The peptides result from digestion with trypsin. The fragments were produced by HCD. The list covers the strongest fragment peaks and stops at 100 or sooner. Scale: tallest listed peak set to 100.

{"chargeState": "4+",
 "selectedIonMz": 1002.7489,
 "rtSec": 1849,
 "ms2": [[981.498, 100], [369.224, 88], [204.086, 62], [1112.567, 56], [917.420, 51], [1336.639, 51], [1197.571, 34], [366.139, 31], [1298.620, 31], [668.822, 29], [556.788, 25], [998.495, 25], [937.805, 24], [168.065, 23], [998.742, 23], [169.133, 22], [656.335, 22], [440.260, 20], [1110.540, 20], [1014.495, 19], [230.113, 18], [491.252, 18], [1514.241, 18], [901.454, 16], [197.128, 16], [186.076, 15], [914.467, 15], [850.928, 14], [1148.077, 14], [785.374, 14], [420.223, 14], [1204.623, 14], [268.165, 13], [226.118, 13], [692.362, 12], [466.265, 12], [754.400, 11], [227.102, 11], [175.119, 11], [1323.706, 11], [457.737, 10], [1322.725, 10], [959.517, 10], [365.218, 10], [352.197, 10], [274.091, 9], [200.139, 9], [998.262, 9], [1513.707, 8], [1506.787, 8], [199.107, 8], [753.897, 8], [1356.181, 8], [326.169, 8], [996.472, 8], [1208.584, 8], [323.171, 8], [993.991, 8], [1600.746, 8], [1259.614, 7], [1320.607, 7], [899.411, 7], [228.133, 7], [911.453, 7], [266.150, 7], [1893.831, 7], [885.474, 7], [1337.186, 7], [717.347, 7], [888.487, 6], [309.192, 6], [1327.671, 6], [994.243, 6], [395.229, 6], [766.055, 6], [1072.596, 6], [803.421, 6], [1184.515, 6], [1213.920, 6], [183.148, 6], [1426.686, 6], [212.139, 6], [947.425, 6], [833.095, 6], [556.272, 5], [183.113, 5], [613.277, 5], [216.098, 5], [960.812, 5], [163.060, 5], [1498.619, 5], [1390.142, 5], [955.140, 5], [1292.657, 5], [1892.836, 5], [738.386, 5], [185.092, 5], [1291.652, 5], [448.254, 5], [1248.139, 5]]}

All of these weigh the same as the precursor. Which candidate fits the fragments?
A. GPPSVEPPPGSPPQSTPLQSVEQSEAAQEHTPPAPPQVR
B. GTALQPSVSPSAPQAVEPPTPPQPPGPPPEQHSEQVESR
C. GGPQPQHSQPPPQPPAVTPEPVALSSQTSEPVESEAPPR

The answer is C. Compare the matched b and y ions: 1 for A, 4 for B and 27 for C.

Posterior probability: 99%
Peak labels: PV-CO internal 169.133 | y1 175.119 | PV internal 197.128 | TP internal 199.107 | SQ internal 216.098 | PQ internal 226.118 | PE internal 227.102 | QT internal 230.113 | PPA internal 266.150 | PAV internal 268.165 | PQP internal 323.171 | EPV internal 326.169 | y3-NH3 352.197 | PPAV internal 365.218 | y3 369.224 | QPPP internal 420.223 | y4 440.260 | PPAVT internal 466.265 | y9 2+ 491.252 | b11 2+ 556.272 | PVESEA internal 613.277 | y6 656.335 | b13 2+ 668.822 | b14 2+ 717.347 | y7 785.374 | b17 2+ 850.928 | b9-H2O 899.411 | b18 2+ 901.454 | b9 917.420 | y9 981.498 | b10-H2O 996.472 | precursor-NH3 4+ 998.495 | precursor-NH3 4+ M+1 998.742 | y10 1110.540 | b22 2+ 1112.567 | b23 2+ 1148.077 | y11 1197.571 | b24 2+ 1204.623 | b12 1208.584 | b25 2+ 1248.139 | b26 2+ 1291.652 | y12 1298.620 | y26-H2O 2+ 1327.671 | b13 1336.639 | y13 1426.686 | y14 1513.707 | b30 2+ 1514.241 | y15 1600.746